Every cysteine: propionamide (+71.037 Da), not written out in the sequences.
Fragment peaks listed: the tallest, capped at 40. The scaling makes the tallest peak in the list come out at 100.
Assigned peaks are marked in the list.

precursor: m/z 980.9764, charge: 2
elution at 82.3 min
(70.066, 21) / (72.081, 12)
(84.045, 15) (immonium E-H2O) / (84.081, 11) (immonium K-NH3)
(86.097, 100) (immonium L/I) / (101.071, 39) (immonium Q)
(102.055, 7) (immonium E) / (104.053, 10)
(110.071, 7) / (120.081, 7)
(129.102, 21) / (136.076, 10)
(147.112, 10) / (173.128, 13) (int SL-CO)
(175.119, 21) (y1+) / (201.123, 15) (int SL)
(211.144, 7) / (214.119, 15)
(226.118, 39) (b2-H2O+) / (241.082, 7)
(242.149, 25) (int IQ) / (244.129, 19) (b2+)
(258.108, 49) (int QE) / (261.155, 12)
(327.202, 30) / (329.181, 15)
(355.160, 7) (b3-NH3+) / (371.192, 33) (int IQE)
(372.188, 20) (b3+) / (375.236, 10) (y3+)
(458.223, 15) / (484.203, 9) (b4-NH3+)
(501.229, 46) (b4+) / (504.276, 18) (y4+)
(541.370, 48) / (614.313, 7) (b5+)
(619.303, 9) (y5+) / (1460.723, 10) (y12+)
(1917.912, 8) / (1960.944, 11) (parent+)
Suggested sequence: [Carbamyl]-SIQEIQELDKDDESLR, highly likely
Modified residues: carbamylation on the N-terminus; Error: -0.1 ppm; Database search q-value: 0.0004; Organism: Homo sapiens; Residues whose order the peaks leave open: S1-I2, Q6-D11, S14-L15

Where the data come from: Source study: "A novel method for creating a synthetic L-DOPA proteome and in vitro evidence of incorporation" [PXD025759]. The sample analysed here came from Homo sapiens. The sample: strain: SH-SY5Y; material: cell lysate tryptic digest (pooled, untreated cells); treatment: none (unconverted control digest); dose: none. The proteins were cleaved with trypsin. Spectrometer: Q Exactive.